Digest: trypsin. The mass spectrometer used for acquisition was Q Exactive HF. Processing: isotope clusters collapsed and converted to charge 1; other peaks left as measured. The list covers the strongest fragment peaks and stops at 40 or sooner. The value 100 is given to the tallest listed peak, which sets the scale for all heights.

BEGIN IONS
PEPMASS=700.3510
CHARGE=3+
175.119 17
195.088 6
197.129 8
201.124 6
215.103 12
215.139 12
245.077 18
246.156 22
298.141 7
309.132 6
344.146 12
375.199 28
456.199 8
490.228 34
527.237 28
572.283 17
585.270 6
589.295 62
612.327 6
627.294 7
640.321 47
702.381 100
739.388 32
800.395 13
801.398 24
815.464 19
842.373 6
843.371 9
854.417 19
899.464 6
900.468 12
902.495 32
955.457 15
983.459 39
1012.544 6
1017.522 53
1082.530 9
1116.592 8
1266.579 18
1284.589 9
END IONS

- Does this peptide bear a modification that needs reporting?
  No, none to report.

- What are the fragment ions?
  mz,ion
175.119,y1
195.088,b2
201.124,int. SI
215.103,int. VD
245.077,int. DE
246.156,y2
309.132,b3
344.146,int. VDE
375.199,y3
456.199,b4
490.228,y4
527.237,b5
589.295,y5
612.327,a6
640.321,b6
702.381,y6
739.388,b7
815.464,y7
854.417,b8
902.495,y8
983.459,b9
1017.522,y9
1082.530,b10
1116.592,y10
1266.579,b12-H2O
1284.589,b12

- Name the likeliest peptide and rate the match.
  GHNFAIVDEVDSILVDEAR (high)

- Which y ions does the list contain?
  y1, y2, y3, y4, y5, y6, y7, y8, y9 and y10.

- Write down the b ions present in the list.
  b2, b3, b4, b5, b6, b7, b8, b9, b10 and b12.

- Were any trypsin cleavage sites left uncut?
  It has none.